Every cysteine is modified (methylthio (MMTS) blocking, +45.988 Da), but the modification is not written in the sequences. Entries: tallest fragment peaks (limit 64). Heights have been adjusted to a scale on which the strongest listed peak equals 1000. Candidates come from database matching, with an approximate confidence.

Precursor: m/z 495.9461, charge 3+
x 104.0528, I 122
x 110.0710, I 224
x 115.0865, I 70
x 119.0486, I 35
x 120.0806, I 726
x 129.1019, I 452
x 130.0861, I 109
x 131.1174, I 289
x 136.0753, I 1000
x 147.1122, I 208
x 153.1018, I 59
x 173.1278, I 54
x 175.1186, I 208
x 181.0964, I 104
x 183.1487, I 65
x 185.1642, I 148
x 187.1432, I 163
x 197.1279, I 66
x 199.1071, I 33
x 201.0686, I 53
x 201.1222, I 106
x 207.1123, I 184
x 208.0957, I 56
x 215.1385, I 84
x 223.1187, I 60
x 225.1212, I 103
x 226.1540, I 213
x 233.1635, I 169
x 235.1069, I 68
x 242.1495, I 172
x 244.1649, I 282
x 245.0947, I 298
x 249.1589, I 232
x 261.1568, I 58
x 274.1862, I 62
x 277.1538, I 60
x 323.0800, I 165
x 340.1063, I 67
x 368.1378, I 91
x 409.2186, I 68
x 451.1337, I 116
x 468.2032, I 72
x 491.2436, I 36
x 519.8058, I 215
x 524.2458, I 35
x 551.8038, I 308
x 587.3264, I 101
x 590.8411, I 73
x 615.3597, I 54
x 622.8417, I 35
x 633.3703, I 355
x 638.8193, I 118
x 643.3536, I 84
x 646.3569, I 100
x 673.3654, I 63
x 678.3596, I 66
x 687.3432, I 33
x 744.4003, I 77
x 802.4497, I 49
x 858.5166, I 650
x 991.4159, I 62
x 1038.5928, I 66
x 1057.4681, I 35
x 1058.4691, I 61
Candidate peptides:
- LQAAPM[Oxidation]PKPTLFR, probability 99%
PTMs: oxidation on M6
Elemental formula: C68H112N18O17S
Precursor mass error: -0.6 ppm
Bond coverage: 6 of 12
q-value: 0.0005
Source protein: Mitochondrial dicarboxylate transporter (DIC1, Q06143)
Residues: 41-53
Protein's organism: Saccharomyces cerevisiae
Precursor neutral mass: 1484.816 Da
Order not fixed by the main ion series: L1-Q2, P5-M6, P7-K8, P9-F12
Assignments: y1 (175.1186) | y5 (633.3703) | y7 (858.5166) | y9++ (551.8038) | y10++ (587.3264) | y11++ (622.8417) | b2 (242.1495) | y5-H2O (615.3597) | y9-CH4SO++ (519.8058) | y11-CH4SO++ (590.8411) | y12-NH3++ (678.3596) | b2-NH3 (225.1212) | M immonium (104.0528) | F immonium (120.0806)

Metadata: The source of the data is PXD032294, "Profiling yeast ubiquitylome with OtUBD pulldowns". The biological source of the sample is Saccharomyces cerevisiae. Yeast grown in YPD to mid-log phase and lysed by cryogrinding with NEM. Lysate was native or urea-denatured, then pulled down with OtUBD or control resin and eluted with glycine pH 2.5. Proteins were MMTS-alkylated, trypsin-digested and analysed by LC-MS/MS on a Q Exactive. Sample details: material: whole cell lysate, affinity pulldown eluate; medium: YPD; time: mid-exponential phase. Protease used: trypsin. Instrument of acquisition: Q Exactive.